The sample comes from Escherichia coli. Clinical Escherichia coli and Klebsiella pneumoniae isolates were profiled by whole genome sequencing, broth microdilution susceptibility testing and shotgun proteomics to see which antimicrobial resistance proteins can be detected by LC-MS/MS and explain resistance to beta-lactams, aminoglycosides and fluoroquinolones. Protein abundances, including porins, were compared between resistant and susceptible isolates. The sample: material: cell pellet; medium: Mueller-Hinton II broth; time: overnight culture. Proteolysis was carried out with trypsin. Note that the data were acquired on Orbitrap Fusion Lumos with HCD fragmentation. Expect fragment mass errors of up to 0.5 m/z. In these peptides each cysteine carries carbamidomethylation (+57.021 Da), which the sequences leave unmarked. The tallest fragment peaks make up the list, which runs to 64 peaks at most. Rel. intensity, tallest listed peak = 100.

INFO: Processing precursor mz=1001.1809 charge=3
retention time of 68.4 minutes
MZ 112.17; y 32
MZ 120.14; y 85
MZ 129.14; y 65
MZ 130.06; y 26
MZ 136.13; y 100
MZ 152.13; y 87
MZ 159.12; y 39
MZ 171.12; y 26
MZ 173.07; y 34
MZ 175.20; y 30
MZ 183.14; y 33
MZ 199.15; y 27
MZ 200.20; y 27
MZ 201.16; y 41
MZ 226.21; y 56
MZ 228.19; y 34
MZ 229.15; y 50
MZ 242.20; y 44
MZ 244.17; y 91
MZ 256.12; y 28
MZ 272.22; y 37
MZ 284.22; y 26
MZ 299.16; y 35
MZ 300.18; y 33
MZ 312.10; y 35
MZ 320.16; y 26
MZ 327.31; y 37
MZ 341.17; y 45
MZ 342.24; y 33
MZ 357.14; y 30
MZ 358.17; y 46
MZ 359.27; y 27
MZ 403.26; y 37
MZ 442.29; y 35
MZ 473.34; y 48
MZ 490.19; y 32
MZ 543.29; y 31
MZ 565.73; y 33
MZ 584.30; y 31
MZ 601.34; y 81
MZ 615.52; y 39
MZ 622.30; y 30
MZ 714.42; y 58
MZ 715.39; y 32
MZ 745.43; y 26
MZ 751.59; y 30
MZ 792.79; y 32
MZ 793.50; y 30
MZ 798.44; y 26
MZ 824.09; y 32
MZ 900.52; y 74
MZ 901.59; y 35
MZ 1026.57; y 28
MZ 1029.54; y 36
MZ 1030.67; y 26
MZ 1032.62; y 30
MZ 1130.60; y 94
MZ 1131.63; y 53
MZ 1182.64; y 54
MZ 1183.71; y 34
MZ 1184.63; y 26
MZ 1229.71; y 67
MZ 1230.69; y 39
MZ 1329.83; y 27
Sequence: LDLQN[Deamidated]GRIDGVFGDTAVVTEWLKDNPK
Conf.: 0.80
Other contenders: LDLQ[Deamidated]NGRIDGVFGDTAVVTEWLKDNPK 0.05
Localization is not certain.
Organism: Escherichia coli
Explained peaks under the best match:
mz,ion
244.17,y2
358.17,y3
473.34,y4
601.34,y5
714.42,y6
900.52,y7
1029.54,y8
1130.60,y9
1229.71,y10
615.52,y10^2+
229.15,b2
798.44,b7
1026.57,b9
1182.64,b11
1329.83,b12
751.59,b14^2+
129.14,y1-18
226.21,y2-18
201.16,a2
120.14,immonium F
159.12,immonium W
715.39,y6 isotope
901.59,y7 isotope
1030.67,y8 isotope
1131.63,y9 isotope
1183.71,b11 isotope
1230.69,y10 isotope